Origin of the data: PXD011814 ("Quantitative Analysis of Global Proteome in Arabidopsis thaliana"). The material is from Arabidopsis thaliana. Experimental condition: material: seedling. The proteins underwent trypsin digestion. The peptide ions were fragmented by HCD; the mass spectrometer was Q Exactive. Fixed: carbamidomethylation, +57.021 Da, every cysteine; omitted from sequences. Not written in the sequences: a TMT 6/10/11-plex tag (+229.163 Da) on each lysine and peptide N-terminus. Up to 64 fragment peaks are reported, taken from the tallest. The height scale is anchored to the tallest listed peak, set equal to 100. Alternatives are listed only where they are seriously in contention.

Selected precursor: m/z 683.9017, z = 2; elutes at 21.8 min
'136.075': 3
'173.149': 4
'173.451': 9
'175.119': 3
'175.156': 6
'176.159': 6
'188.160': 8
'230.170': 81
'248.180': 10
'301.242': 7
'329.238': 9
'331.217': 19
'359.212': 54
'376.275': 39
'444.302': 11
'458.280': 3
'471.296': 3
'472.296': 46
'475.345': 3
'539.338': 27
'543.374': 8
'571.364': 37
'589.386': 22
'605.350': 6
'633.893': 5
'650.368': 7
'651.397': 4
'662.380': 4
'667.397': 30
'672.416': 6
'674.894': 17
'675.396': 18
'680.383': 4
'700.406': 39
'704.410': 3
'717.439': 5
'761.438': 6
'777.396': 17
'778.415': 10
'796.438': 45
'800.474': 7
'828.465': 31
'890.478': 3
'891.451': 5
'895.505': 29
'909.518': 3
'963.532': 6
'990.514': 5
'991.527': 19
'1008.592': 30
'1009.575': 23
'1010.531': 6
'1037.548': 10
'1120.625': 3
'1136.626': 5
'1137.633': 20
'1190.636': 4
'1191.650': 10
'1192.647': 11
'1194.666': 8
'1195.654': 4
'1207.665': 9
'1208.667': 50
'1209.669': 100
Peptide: ELVEQYK
Estimated probability: 99%
Precursor mass error: -1.5 ppm; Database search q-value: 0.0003; Measured neutral mass: 1365.789 Da; Order not shown by the fragments: none
Ions assigned: 136.075 [immonium Y], 230.170 [intact tag], 331.217 [a1], 359.212 [b1], 376.275 [y1], 444.302 [a2], 472.296 [b2], 539.338 [y2], 543.374 [a3], 571.364 [b3], 650.368 [y3-NH3], 667.397 [y3], 672.416 [a4], 674.894 [prec-H2O(2+)], 675.396 [prec-H2O(2+) M+1], 700.406 [b4], 796.438 [y4], 800.474 [a5], 828.465 [b5], 895.505 [y5], 963.532 [a6], 991.527 [b6], 1008.592 [y6]